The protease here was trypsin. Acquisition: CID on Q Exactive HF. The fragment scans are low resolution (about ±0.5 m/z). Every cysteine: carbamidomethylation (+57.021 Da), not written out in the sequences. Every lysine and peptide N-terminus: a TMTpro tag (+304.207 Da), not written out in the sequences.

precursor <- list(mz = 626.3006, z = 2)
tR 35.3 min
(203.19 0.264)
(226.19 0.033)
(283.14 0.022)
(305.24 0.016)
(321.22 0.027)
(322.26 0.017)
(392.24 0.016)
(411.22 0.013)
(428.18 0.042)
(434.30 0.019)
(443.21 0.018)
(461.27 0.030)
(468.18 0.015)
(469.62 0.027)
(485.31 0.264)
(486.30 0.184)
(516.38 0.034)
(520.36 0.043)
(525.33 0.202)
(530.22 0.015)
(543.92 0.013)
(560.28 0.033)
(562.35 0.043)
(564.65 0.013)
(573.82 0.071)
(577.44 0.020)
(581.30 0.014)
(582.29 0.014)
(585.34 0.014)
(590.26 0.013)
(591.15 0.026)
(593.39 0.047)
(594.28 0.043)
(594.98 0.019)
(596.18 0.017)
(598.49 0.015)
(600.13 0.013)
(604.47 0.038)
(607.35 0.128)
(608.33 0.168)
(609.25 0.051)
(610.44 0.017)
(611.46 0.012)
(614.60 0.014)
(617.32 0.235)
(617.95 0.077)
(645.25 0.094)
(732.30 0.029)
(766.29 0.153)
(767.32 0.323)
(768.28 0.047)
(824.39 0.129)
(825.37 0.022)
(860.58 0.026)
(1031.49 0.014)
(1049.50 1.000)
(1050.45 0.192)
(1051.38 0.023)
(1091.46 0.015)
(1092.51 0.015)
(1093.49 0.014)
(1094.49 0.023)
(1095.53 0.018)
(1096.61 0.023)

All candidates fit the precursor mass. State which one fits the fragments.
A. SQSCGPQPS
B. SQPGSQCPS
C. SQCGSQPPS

Answer: A (SQSCGPQPS). Matched ions (b and y): 12 for A, 7 for B and 8 for C.

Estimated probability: 0.99
Assigned peaks:
203.19  y2
428.18  y4
485.31  y5
520.36  b2
607.35  b3
617.32  precursor-H2O(2+)
645.25  y6
732.30  y7
767.32  b4
768.28  b4+i
824.39  b5
825.37  b5+i
1049.50  b7
1050.45  b7+i